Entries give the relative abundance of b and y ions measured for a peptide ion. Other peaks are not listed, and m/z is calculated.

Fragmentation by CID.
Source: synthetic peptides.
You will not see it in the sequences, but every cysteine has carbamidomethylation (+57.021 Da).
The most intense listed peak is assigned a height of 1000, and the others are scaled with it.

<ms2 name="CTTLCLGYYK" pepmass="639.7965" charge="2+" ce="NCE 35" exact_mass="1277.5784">
<mz_values>262.086 310.176 363.133 458.733 473.239 476.217 509.257 530.261 559.781 643.345 749.332 803.376 806.354 916.460 969.417 1017.507 1118.555 1132.480</mz_values>
<intensity_values>270 240 110 210 230 60 60 520 20 20 60 980 70 470 100 1000 40 70</intensity_values>
<ann>"b(2)" "y(2)" "b(3)" "y(7)^2" "y(3)" "b(4)" "y(8)^2" "y(4)" "y(9)^2" "y(5)" "b(6)" "y(6)" "b(7)" "y(7)" "b(8)" "y(8)" "y(9)" "b(9)"</ann>
</ms2>

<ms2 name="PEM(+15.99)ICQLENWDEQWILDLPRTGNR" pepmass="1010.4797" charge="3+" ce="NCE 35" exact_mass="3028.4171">
<mz_values>350.696 374.138 407.238 447.231 464.752 487.222 521.294 577.836 647.253 670.875 700.385 734.905 775.311 799.426 813.469 856.939 888.395 928.496 949.979 1041.580 1071.522 1128.064 1131.481 1154.664 1192.093 1272.108 1317.560 1328.651 1342.628 1371.139 1402.168 1432.587 1466.689 1468.802 1561.630 1597.844</mz_values>
<intensity_values>74 147 588 29 103 88 191 59 74 59 44 74 132 382 515 265 132 74 147 44 721 706 44 29 397 1000 74 456 15 132 397 59 44 15 15 29</intensity_values>
<ann>"y(6)^2" "b(3)" "y(7)^2" "y(4)" "y(8)^2" "b(4)" "y(9)^2" "y(10)^2" "b(5)" "y(11)^2" "y(6)" "y(12)^2" "b(6)" "y(13)^2" "y(7)" "y(14)^2" "b(7)" "y(8)" "y(15)^2" "y(9)" "y(17)^2" "y(18)^2" "b(9)" "y(10)" "y(19)^2" "y(20)^2" "b(10)" "y(21)^2" "b(21)^2" "b(22)^2" "y(22)^2" "b(11)" "y(23)^2" "y(12)" "b(12)" "y(13)"</ann>
</ms2>

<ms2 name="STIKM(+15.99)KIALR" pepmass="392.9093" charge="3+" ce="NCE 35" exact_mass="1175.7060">
<mz_values>175.119 189.087 236.666 288.203 289.154 300.713 353.202 359.240 374.231 409.744 430.266 438.278 445.262 472.324 494.820 545.344 577.301 600.419 705.396 747.455</mz_values>
<intensity_values>70 169 197 155 28 28 56 1000 155 253 56 253 28 366 930 85 28 42 113 28</intensity_values>
<ann>"y(1)" "b(2)" "y(4)^2" "y(2)" "b(5)^2" "y(5)^2" "b(6)^2" "y(3)" "y(6)^2" "b(7)^2" "b(4)" "y(7)^2" "b(8)^2" "y(4)" "y(8)^2" "y(9)^2" "b(5)" "y(5)" "b(6)" "y(6)"</ann>
</ms2>

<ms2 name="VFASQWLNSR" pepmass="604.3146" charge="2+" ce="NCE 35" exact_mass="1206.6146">
<mz_values>247.144 262.151 318.181 376.194 402.212 405.213 445.728 481.246 489.278 533.272 554.780 675.357 719.351 803.416 832.435 890.448 946.478 961.485 1033.510 1108.553</mz_values>
<intensity_values>310 100 150 500 40 80 20 170 420 220 240 730 180 280 270 550 90 1000 30 20</intensity_values>
<ann>"b(2)" "y(2)" "b(3)" "y(3)" "y(6)^2" "b(4)" "y(7)^2" "y(8)^2" "y(4)" "b(5)" "y(9)^2" "y(5)" "b(6)" "y(6)" "b(7)" "y(7)" "b(8)" "y(8)" "b(9)" "y(9)"</ann>
</ms2>

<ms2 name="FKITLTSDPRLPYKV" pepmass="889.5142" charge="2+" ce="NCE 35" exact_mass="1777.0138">
<mz_values>276.171 389.255 490.302 494.285 502.277 506.297 603.386 619.381 644.867 685.396 695.390 704.434 751.932 766.927 775.482 791.466 830.975 872.535 906.493 987.562 1074.594 1159.647 1175.642 1272.731 1288.726 1389.774 1502.858</mz_values>
<intensity_values>10 40 20 10 20 20 50 20 30 50 20 40 40 20 10 40 90 1000 410 20 40 10 80 30 30 30 20</intensity_values>
<ann>"b(2)" "b(3)" "b(4)" "y(8)^2" "b(9)^2" "y(4)" "b(5)" "y(5)" "y(11)^2" "b(12)^2" "y(12)^2" "b(6)" "y(13)^2" "b(13)^2" "y(6)" "b(7)" "b(14)^2" "y(7)" "b(8)" "y(8)" "y(9)" "b(10)" "y(10)" "b(11)" "y(11)" "y(12)" "y(13)"</ann>
</ms2>

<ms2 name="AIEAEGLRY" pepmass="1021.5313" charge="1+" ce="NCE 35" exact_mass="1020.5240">
<mz_values>338.182 385.208 451.266 508.288 514.251 571.272 637.330 684.356 708.367 837.410 840.457 950.494</mz_values>
<intensity_values>10 10 20 630 20 60 40 60 1000 40 490 20</intensity_values>
<ann>"y(2)" "b(4)" "y(3)" "y(4)" "b(5)" "b(6)" "y(5)" "b(7)" "y(6)" "y(7)" "b(8)" "y(8)"</ann>
</ms2>

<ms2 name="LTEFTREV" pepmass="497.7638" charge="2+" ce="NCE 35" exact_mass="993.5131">
<mz_values>215.139 247.129 326.177 344.182 374.703 390.698 403.230 439.224 441.222 491.250 504.278 592.298 651.346 748.399 780.389 877.441 881.436</mz_values>
<intensity_values>308 46 215 62 77 231 138 908 292 15 231 31 539 385 1000 215 154</intensity_values>
<ann>"b(2)" "y(2)" "y(5)^2" "b(3)" "b(6)^2" "y(6)^2" "y(3)" "b(7)^2" "y(7)^2" "b(4)" "y(4)" "b(5)" "y(5)" "b(6)" "y(6)" "b(7)" "y(7)"</ann>
</ms2>

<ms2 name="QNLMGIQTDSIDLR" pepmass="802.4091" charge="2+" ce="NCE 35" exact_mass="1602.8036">
<mz_values>243.109 288.203 356.193 403.230 487.233 516.314 544.255 603.346 624.816 657.339 681.358 718.373 738.380 785.397 819.421 886.445 947.479 1001.472 1060.563 1088.504 1117.585 1201.588 1248.625 1316.615 1361.709 1429.699</mz_values>
<intensity_values>30 230 140 140 70 50 40 210 70 110 90 190 20 260 410 30 1000 50 160 10 680 40 260 100 90 30</intensity_values>
<ann>"b(2)" "y(2)" "b(3)" "y(3)" "b(4)" "y(4)" "b(5)" "y(5)" "y(11)^2" "b(6)" "y(12)^2" "y(6)" "y(13)^2" "b(7)" "y(7)" "b(8)" "y(8)" "b(9)" "y(9)" "b(10)" "y(10)" "b(11)" "y(11)" "b(12)" "y(12)" "b(13)"</ann>
</ms2>

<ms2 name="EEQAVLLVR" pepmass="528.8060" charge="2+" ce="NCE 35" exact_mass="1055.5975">
<mz_values>175.119 259.092 274.187 300.216 387.271 399.763 458.188 464.285 500.355 557.257 599.424 670.341 783.425 798.520 882.493 927.562</mz_values>
<intensity_values>110 20 230 10 440 80 40 60 1000 70 230 180 60 80 50 30</intensity_values>
<ann>"y(1)" "b(2)" "y(2)" "y(5)^2" "y(3)" "y(7)^2" "b(4)" "y(8)^2" "y(4)" "b(5)" "y(5)" "b(6)" "b(7)" "y(7)" "b(8)" "y(8)"</ann>
</ms2>